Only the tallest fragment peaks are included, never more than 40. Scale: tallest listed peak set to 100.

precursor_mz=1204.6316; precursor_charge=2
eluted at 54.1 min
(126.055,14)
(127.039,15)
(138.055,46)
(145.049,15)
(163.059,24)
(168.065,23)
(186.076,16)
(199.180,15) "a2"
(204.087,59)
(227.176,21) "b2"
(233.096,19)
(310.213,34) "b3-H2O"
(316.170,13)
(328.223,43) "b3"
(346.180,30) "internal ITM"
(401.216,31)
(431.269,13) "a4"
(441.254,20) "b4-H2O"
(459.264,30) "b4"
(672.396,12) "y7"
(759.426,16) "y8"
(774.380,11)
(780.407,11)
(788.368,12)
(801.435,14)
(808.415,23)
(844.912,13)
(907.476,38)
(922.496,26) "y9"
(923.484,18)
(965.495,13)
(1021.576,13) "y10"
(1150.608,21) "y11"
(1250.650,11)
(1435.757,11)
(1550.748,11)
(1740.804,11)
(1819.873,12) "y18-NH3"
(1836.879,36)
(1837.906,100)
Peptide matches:
1. IITMLPSSMNAVEVYSGANGILK | fairly high
Elemental formula: C106H178N26O33S2
Mass error: -0.2 ppm
Bonds covered: 8 of 22
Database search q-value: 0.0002
Taxon: Mus musculus
Neutral mass: 2407.249 Da
Order not fixed by the main ion series: L5-V12, G17-K23

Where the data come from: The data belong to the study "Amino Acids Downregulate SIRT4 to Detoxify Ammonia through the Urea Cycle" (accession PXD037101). The biological material was derived from Mus musculus. The study asks how amino acids regulate ammonia removal and shows that SIRT4 removes lysine carbamylation from ornithine transcarbamylase (OTC K307) to inactivate it. These two runs are carbamyl-lysine-enriched peptide analyses of mouse liver, used to screen for carbamylated proteins. Experimental condition: material: liver; extract: carbamyl-lysine peptide immunoenrichment. The enzyme used for digestion was trypsin. The spectra come from Orbitrap Fusion Lumos, and fragmentation was by HCD.